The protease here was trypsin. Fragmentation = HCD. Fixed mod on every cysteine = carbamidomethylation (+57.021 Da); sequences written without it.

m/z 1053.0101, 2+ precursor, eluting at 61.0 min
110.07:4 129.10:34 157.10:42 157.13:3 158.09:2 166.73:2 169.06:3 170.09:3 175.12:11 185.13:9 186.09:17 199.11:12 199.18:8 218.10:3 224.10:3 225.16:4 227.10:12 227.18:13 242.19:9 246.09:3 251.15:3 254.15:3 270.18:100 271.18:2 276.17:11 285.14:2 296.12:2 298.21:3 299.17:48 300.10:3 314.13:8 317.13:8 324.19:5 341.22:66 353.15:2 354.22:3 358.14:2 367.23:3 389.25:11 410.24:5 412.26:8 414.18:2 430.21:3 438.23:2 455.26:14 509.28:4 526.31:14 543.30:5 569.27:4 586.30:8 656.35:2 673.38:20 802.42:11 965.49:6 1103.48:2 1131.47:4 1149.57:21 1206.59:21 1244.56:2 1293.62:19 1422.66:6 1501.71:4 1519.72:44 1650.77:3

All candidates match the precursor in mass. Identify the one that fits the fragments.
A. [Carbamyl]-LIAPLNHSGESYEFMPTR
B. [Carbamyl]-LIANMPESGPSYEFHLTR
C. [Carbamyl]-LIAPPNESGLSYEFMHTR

Select B ([Carbamyl]-LIANMPESGPSYEFHLTR). The number of matched b and y ions is 5 for A, 18 for B and 5 for C.

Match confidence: 99%
Marked peaks: 175.12 y1 | 276.17 y2 | 389.25 y3 | 526.31 y4 | 673.38 y5 | 802.42 y6 | 965.49 y7 | 1149.57 y9 | 1206.59 y10 | 1293.62 y11 | 1422.66 y12 | 1519.72 y13 | 1650.77 y14 | 157.10 b1 | 270.18 b2 | 341.22 b3 | 455.26 b4 | 586.30 b5 | 158.09 y1-NH3 | 509.28 y4-NH3 | 656.35 y5-NH3 | 1501.71 y13-H2O | 438.23 b4-NH3 | 569.27 b5-NH3 | 129.10 a1 | 242.19 a2 | 157.13 internal IA-CO | 185.13 internal IA | 186.09 internal AN | 199.11 internal PE-CO | 218.10 internal NM-CO | 227.10 internal PE | 246.09 internal NM | 251.15 internal HL | 285.14 internal FH | 296.12 internal PES-H2O | 299.17 internal IAN | 314.13 internal PES | 317.13 internal ANM | 358.14 internal MPE | 414.18 internal EFH | 430.21 internal IANM | 110.07 imm(H)